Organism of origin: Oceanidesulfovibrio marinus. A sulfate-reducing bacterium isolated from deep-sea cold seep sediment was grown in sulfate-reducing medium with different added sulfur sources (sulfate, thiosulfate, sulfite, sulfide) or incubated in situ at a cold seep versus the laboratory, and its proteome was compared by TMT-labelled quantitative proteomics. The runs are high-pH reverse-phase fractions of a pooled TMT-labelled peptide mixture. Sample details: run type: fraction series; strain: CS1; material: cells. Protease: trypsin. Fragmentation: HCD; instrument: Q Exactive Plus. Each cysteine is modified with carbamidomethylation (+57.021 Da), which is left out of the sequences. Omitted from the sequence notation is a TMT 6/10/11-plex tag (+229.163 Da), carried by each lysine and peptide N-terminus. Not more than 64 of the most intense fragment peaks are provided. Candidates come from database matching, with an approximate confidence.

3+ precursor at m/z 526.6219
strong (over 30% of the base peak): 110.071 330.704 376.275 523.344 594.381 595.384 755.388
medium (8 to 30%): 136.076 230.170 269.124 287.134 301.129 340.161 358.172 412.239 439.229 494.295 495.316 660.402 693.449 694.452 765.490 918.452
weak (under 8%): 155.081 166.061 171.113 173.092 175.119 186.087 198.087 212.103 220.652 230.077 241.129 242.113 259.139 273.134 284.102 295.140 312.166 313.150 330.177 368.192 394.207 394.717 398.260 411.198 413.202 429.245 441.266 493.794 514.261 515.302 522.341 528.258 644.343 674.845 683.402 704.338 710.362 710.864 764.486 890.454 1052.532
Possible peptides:
* PAQGGDYHFK: very high, 99%
Theoretical neutral mass: 1576.8404 Da
Matched intensity: 52%
Source protein: Beta-barrel porin 2 (E8L03_20175, A0ABX6NK90)
Protein positions: 39-48
Species: Oceanidesulfovibrio marinus
Measured neutral mass: 1576.844 Da
Fragment annotation: imm H at 110.071, imm Y at 136.076, int. QG at 186.087, int. GGD at 230.077, intact tag at 230.170, int. YH-CO at 273.134, int. YH at 301.129, y3^2 at 330.704, y1 at 376.275, b2 at 398.260, y4^2 at 412.239, y2 at 523.344, b8^2 at 528.258, y3 at 660.402, b6 at 755.388, a7 at 890.454, b7 at 918.452, y7 at 1052.532